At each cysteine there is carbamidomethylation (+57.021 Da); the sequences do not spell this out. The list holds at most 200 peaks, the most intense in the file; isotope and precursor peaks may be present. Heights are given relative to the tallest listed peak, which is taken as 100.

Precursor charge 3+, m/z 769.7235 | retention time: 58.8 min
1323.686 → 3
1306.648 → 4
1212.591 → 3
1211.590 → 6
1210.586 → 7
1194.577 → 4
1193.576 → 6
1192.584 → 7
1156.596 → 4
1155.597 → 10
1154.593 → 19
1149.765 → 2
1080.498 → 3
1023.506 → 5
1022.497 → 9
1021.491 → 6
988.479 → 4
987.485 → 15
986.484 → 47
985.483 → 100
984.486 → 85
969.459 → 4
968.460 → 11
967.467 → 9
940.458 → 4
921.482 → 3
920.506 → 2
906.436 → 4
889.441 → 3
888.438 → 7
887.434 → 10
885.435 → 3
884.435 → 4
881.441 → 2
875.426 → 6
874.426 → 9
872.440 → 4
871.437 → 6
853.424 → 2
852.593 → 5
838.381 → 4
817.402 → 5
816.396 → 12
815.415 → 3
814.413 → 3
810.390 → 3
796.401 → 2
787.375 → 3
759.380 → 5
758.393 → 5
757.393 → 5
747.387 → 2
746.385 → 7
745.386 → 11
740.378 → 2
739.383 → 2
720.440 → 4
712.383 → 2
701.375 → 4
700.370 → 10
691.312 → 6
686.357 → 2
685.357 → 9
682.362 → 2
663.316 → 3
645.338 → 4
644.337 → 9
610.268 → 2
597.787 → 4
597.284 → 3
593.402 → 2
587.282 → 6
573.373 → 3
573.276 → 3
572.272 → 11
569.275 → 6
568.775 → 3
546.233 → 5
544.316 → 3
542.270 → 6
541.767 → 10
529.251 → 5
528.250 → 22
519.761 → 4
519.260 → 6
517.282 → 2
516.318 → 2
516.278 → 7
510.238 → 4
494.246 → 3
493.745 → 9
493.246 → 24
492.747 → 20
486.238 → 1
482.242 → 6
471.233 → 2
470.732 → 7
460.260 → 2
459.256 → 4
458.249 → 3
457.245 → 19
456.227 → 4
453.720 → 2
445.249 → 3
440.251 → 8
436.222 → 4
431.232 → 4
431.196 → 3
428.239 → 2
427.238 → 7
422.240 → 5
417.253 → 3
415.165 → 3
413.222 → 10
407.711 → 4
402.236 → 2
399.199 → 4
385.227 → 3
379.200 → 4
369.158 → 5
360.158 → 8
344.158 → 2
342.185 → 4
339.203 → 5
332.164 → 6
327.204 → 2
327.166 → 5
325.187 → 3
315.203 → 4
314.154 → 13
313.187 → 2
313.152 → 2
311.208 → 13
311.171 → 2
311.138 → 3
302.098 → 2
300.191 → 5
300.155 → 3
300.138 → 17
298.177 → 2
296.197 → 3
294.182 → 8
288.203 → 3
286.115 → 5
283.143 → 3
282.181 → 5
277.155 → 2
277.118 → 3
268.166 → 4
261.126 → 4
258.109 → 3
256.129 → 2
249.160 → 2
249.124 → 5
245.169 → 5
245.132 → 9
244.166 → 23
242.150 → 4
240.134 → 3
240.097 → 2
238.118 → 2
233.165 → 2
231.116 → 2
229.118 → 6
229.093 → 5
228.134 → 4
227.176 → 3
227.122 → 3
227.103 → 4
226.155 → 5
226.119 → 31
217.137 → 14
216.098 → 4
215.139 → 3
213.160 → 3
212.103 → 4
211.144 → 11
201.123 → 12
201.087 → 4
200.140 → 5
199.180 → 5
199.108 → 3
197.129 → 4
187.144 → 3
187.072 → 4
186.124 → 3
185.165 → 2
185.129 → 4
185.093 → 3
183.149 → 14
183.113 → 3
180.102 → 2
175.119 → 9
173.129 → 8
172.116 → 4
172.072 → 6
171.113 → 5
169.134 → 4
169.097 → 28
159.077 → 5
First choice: TPGAIM[+15.9949]LGGGNPAGIPAMLDYFK
Chance of being right: 0.98
Modified residues: oxidation on M6
Monoisotopic mass: 2306.1439 Da
Precursor mass error: +2.1 ppm
Intensity explained: 64%
Species: Aliivibrio salmonicida
Neutral mass: 2306.149 Da
Stretches of unproven order: T1-P2, P12-A13, F22-K23
Fragment matches:
169.097 internal PA
171.113 a2
172.072 internal GN
183.149 internal IP-CO
185.129 internal AI
199.108 b2
201.123 internal LD-CO
211.144 internal IP
212.103 internal NP
217.137 internal ML-CO
226.119 internal PGA
227.122 internal PGA isotope
228.134 a3
229.093 internal GGN
229.118 internal LD
238.118 b3-H2O
242.150 internal GAI
245.132 internal ML
256.129 b3
261.126 internal IM[+15.9949]
268.166 internal GIP
277.155 y2-NH3
282.181 internal IPA
283.143 internal YF-CO
286.115 internal GGGN
294.182 y2
300.138 internal PAM
311.138 internal YF
327.166 b4
332.164 internal AIM[+15.9949]
339.203 internal PGAI
360.158 internal MLD
413.222 internal IPAM
422.240 b5-H2O
431.196 internal AMLD
431.232 internal IM[+15.9949]LG
440.251 b5
445.249 internal AIM[+15.9949]L
457.245 y3
458.249 y3 isotope
486.238 internal PGAIM[+15.9949]
492.747 y8++
493.246 y8++ isotope
493.745 y8++ 2nd isotope
494.246 y8++ 3rd isotope
528.250 internal PAMLD
529.251 internal PAMLD isotope
569.275 b6-H2O
572.272 y4
573.276 y4 isotope
587.282 b6
682.362 b7-H2O
685.357 y5
686.357 y5 isotope
691.312 internal PAMLDY
700.370 b7
701.375 b7 isotope
739.383 b8-H2O
757.393 b8
758.393 b8 isotope
796.401 b9-H2O
814.413 b9
815.415 b9 isotope
816.396 y6
817.402 y6 isotope
853.424 b10-H2O
871.437 b10
872.440 b10 isotope
887.434 y7
888.438 y7 isotope
889.441 y7 2nd isotope
921.482 b11-CH4SO
967.467 b11-H2O
968.460 b11-NH3
969.459 b11-NH3 isotope
984.486 y8
985.483 b11
986.484 b11 isotope
987.485 b11 2nd isotope
1154.593 y10
1155.597 y10 isotope
1156.596 y10 2nd isotope
1192.584 b14-H2O
1210.586 b14
1211.590 b14 isotope
1212.591 b14 2nd isotope
1306.648 b15-NH3

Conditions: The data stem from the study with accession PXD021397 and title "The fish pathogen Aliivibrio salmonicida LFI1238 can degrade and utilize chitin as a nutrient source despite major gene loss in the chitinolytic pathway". The biological source of the sample is Aliivibrio salmonicida LFI1238. Conditions of this sample: strain: LFI1238; medium: minimal medium with 1% beta-chitin as sole carbon source; time: mid-exponential phase. The peptides result from digestion with trypsin. How were the spectra acquired? On Q Exactive, using HCD.